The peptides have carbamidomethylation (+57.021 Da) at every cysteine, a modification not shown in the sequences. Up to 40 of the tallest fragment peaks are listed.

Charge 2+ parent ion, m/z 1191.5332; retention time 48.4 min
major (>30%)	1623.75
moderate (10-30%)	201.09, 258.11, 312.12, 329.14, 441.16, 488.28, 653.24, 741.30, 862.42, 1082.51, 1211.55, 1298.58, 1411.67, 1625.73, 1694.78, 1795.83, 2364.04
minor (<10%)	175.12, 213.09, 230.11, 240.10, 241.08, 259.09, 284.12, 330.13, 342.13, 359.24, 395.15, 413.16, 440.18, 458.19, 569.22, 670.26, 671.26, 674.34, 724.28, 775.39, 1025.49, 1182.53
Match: QEAEETAPDLSEGYSTADELAR [99%]
PTMs: none
Chemical formula: C98H152N26O43
Calculated monoisotopic mass: 2381.0507 Da
Mass error: +0.5 ppm
Intensity explained: 85%
Cleavages seen: 17 of 21
Protein match: Obscurin (Obscn, A2AAJ9)
Neutral mass: 2381.052 Da
Identified fragments:
| m/z | ion |
|---|---|
| 175.12 | y1 |
| 201.09 | EA internal |
| 213.09 | PD internal |
| 230.11 | a2 |
| 240.10 | b2-H2O |
| 241.08 | b2-NH3 |
| 258.11 | b2 |
| 259.09 | EE internal |
| 284.12 | APD internal |
| 312.12 | b3-NH3 |
| 329.14 | b3 |
| 330.13 | EAE internal |
| 359.24 | y3 |
| 440.18 | b4-H2O |
| 441.16 | b4-NH3 |
| 458.19 | b4 |
| 488.28 | y4 |
| 569.22 | b5-H2O |
| 670.26 | b6-H2O |
| 671.26 | b6-NH3 |
| 674.34 | y6 |
| 741.30 | b7-H2O |
| 775.39 | y7 |
| 862.42 | y8 |
| 1025.49 | y9 |
| 1082.51 | y10 |
| 1211.55 | y11 |
| 1298.58 | y12 |
| 1411.67 | y13 |
| 1623.75 | y15 |
| 1694.78 | y16 |
| 1795.83 | y17 |

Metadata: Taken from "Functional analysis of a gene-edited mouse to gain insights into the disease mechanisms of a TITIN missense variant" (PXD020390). The sample was prepared from Mus musculus. Enzyme: trypsin. Analysis was carried out on Q Exactive.